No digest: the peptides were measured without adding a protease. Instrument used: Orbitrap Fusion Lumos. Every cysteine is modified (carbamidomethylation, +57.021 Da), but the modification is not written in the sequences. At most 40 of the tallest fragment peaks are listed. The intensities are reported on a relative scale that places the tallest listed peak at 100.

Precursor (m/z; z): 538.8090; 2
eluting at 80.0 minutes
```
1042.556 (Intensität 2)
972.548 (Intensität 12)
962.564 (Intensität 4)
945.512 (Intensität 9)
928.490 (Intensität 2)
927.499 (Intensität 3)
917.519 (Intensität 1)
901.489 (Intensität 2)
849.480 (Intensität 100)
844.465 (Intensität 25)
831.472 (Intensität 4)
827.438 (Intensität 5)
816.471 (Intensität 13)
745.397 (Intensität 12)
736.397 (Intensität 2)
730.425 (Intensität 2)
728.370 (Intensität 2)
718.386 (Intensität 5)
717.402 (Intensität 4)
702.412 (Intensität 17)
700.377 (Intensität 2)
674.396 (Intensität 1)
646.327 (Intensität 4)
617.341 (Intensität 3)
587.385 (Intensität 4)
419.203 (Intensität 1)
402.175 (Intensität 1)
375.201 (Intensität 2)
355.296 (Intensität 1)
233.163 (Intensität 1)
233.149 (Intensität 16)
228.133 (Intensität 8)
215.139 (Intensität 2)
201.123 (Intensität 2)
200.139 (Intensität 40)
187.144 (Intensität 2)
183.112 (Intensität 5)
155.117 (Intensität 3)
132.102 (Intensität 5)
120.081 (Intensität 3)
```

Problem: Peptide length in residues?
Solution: 9 residues.

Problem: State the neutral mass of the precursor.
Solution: Subtract 1.00728 from the m/z and multiply the result by 2: 1075.603 Da.

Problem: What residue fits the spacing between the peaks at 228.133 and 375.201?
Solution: Taking the difference yields 147.068, in agreement with phenylalanine (F), residue mass 147.068.

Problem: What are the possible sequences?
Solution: NLFDRVVTL - 99%

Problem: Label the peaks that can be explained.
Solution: immonium F (120.081) | y(1) (132.102) | int. VT-H2O (183.112) | a(2) (200.139) | int. VT (201.123) | y(2)-H2O (215.139) | b(2) (228.133) | y(2) (233.149) | b(3) (375.201) | int. FDR (419.203) | y(5) (587.385) | b(5) (646.327) | y(6) (702.412) | a(6) (717.402) | b(6)-NH3 (728.370) | b(6) (745.397) | a(7) (816.471) | b(7)-NH3 (827.438) | y(7)-H2O (831.472) | b(7) (844.465) | y(7) (849.480) | a(8) (917.519) | b(8)-H2O (927.499) | b(8)-NH3 (928.490) | b(8) (945.512) | y(8) (962.564)

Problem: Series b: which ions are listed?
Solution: b2, b3, b5, b6, b7 and b8.